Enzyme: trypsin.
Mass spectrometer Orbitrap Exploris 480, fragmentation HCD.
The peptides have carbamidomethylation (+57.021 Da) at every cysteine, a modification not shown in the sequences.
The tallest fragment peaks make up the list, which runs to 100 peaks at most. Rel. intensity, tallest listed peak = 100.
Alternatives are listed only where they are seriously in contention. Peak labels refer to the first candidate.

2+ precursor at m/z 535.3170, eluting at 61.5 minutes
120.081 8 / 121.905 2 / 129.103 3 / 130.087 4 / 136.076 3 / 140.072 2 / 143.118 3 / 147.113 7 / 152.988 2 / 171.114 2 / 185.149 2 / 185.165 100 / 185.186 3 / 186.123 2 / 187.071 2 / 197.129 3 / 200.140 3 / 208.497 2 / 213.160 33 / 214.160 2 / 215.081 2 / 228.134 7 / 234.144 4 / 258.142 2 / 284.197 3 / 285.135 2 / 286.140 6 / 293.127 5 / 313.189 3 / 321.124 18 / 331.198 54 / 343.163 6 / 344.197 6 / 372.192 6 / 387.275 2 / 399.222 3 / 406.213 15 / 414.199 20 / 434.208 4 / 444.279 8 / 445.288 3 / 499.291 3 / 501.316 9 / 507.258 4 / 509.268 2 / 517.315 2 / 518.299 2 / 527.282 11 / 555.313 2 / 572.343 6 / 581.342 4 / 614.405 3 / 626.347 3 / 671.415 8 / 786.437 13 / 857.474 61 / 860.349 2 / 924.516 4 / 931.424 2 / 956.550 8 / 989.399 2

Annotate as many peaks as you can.
- y1 +K, 147.113
- y2 +S, 234.144
- y3 +P, 331.198
- y4 +I, 444.279
- y5 +Q, 572.343
- y6 +V, 671.415
- y7 +D, 786.437
- y8 +A, 857.474
- y9 +V, 956.550
- b2 +LV, 213.160
- b3 +A, 284.197
- b4 +D, 399.222
- b6 +VQ, 626.347
- y1-H2O, 129.103
- y1-NH3, 130.087
- y3-H2O, 313.189
- y5-NH3, 555.313
- a2, 185.165
- VA-CO internal, 143.118
- VA internal, 171.114
- AD internal, 187.071
- VQ-CO internal, 200.140
- VQ internal, 228.134
- VAD internal, 286.140
- DVQ internal, 343.163
- ADVQ internal, 414.199

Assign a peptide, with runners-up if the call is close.
- LVADVQIPSK, probability 99%

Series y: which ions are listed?
y1, y2, y3, y4, y5, y6, y7, y8 and y9.

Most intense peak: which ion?
m/z 185.165, ion a2, the first 2 residues (LV), charge 1+, minus CO.

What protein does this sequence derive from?
Secretory-abundant heat soluble protein 53582 (SAHS 53582, P0CU40, Hypsibius exemplaris), residues 116 to 125.